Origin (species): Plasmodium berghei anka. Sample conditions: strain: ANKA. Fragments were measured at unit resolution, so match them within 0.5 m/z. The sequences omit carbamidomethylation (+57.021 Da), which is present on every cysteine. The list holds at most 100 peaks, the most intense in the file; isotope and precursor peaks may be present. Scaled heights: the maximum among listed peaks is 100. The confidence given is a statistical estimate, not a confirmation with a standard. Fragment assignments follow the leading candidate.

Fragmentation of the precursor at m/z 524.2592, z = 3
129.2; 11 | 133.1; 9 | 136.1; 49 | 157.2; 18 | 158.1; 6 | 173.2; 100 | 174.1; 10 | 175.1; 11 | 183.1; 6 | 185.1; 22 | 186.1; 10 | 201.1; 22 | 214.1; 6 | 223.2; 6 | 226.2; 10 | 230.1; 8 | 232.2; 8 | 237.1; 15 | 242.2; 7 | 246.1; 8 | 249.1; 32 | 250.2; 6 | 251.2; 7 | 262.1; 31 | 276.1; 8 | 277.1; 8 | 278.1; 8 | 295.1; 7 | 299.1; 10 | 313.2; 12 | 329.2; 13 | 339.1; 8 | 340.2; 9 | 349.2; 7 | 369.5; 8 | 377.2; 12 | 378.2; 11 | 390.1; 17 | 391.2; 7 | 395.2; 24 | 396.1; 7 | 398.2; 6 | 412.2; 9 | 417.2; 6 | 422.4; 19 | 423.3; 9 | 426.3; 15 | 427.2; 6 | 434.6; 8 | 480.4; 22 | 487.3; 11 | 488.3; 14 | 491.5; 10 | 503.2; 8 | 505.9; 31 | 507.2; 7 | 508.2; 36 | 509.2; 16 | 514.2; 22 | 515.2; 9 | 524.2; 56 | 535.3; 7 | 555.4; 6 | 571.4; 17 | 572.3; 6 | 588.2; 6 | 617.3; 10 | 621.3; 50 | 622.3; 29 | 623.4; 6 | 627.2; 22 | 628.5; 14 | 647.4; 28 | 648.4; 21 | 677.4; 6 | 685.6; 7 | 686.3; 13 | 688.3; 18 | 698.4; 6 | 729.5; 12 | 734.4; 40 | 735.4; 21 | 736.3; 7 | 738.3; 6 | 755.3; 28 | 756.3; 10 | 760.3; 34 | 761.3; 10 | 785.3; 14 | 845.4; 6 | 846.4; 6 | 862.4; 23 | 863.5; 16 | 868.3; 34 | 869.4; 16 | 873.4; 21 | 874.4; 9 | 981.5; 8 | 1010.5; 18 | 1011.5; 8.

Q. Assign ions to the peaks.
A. 175.1 y1 +R, 262.1 y2 +S, 377.2 y3 +D, 514.2 y4 +H, 627.2 y5 +L, 755.3 y6 +Q, 868.3 y7 +I, 981.5 y8 +I, 491.5 y8 2+, 571.4 y9 2+ +C, 201.1 b2 +SL, 738.3 y6-NH3, 183.1 b2-H2O, 412.2 b4-H2O, 173.2 a2, 515.2 y4 iso1, 756.3 y6 iso1, 869.4 y7 iso1

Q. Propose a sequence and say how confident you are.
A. SLNDCIIQLHDSR [0.99]

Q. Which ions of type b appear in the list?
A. b2.

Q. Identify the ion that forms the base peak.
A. The signal at m/z 173.2 corresponds to a2, namely the first 2 residues (SL), charge 1+, minus CO.

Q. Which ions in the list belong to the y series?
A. y1, y2, y3, y4, y5, y6, y7, y8 and y9.

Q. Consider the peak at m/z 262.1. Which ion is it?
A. What appears at m/z 262.1 is y2, namely the last 2 residues (SR), charge 1+.